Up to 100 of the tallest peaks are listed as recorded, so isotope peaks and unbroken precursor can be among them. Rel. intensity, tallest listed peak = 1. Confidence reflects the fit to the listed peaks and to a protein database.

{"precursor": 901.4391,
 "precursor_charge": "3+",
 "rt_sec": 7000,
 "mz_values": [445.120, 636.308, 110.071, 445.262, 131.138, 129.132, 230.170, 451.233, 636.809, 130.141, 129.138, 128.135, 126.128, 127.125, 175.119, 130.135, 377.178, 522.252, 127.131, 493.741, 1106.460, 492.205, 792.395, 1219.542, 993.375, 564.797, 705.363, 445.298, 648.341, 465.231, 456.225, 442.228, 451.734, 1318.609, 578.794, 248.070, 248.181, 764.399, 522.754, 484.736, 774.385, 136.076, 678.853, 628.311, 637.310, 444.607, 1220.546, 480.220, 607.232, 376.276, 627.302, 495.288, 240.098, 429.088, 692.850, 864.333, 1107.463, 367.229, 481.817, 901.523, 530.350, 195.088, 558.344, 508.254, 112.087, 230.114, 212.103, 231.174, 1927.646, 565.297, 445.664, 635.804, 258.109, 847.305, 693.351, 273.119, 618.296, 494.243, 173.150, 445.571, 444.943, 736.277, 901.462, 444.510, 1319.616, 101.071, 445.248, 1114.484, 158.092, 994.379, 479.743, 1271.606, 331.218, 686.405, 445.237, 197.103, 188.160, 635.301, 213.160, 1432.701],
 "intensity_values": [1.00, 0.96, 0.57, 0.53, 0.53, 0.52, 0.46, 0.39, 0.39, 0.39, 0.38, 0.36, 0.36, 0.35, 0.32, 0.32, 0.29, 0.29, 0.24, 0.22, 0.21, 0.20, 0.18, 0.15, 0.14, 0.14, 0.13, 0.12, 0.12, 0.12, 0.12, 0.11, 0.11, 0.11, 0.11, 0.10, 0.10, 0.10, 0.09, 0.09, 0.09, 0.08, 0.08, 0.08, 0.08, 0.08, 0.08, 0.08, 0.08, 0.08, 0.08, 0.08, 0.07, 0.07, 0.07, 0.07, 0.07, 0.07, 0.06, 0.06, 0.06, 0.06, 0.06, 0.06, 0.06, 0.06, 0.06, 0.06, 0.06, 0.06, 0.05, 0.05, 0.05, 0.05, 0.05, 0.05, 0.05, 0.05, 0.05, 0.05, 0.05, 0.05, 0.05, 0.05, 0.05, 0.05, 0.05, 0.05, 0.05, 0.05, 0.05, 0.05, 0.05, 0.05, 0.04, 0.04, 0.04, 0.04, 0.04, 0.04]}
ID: (+229.16)-HQH(+15.99)GSHGGLDIVIIEQEDDSDR
Estimated confidence: 0.90
Lower-ranked matches: none close
Formula: C109[13C]4H177N34[15N]O42
Monoisotopic mass: 2701.2895 Da
Precursor error: +2.2 ppm
Intensity explained: 70%
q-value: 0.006
Source protein: Semenogelin-1 (SEMG1, P04279)
Residues: 426-447
Species: Homo sapiens
Measured neutral mass: 2701.295 Da
Order taken from the database: S20-D21
Matched peaks:
101.071	immonium Q
110.071	immonium H
112.087	immonium R-17
126.128	reporter
127.125	reporter
127.131	reporter
128.135	reporter
129.132	reporter
129.138	reporter
130.135	reporter
130.141	reporter
131.138	reporter
158.092	y1-17
175.119	y1
195.088	int. HG
213.160	int. IV
230.114	int. EQ-28
230.170	tag ion
231.174	tag ion iso1
240.098	int. EQ-18
258.109	int. EQ
273.119	y2-17
367.229	b1
377.178	y3
456.225	b6-18(2+)
465.231	b6(2+)
484.736	b7-18(2+)
492.205	y4
493.741	b7(2+)
494.243	b7(2+) iso1
495.288	b2
522.252	b8(2+)
522.754	b8(2+) iso1
578.794	b9(2+)
607.232	y5
627.302	b10-18(2+)
636.308	b10(2+)
636.809	b10(2+) iso1
637.310	b10(2+) iso2
648.341	b3
692.850	b11(2+)
693.351	b11(2+) iso1
705.363	b4
736.277	y6
764.399	a5
774.385	b5-18
792.395	b5
847.305	y7-17
864.333	y7
993.375	y8
994.379	y8 iso1
1106.460	y9
1107.463	y9 iso1
1219.542	y10
1220.546	y10 iso1
1271.606	b10
1318.609	y11
1319.616	y11 iso1

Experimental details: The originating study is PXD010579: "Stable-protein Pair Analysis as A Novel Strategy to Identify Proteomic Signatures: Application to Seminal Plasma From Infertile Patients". Organism(s): Homo sapiens. Cell-free seminal plasma; reduction with TCEP, alkylation with IAA, acetone precipitation, trypsin digestion; TMT 10-plex labelling, C18 clean-up; nano-LC C18 320 min gradient on LTQ-Orbitrap Velos, positive mode, top-50 HCD MS2. Conditions of this sample: material: seminal plasma. The peptides result from digestion with trypsin. Fragmentation: HCD; instrument: LTQ Orbitrap Velos.